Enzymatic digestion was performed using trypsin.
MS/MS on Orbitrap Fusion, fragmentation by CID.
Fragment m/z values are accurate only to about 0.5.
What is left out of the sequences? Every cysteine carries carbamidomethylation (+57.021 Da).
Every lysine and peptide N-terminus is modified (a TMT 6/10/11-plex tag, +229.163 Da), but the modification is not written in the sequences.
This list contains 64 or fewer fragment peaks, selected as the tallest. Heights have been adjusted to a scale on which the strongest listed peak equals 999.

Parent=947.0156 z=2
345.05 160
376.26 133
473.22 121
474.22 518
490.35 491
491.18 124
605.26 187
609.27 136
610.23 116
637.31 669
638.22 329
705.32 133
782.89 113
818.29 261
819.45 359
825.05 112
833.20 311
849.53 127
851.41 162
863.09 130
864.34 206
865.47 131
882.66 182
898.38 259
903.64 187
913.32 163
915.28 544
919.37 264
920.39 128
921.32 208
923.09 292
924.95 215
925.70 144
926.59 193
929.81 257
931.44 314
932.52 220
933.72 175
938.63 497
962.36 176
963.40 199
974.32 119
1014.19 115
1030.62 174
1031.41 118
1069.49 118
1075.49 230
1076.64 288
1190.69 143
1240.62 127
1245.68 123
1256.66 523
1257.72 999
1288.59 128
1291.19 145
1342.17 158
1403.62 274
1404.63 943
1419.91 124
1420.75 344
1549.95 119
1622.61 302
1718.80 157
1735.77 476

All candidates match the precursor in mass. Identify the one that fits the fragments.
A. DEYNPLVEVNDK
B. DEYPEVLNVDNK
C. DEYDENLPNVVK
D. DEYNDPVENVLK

Option: B; peptide: DEYPEVLNVDNK.

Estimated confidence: 0.99
Peak annotations: b1 = 345.05; y1 = 376.26; y2-17 = 473.22; b2 = 474.22; y2 = 490.35; y2 13C = 491.18; y3 = 605.26; a3 = 609.27; b3 = 637.31; b3 13C = 638.22; y5 = 818.29; y6 = 931.44; y6 13C = 932.52; b6 = 962.36; y7 = 1030.62; b7 = 1075.49; y9 = 1256.66; b9 = 1288.59; b10 = 1403.62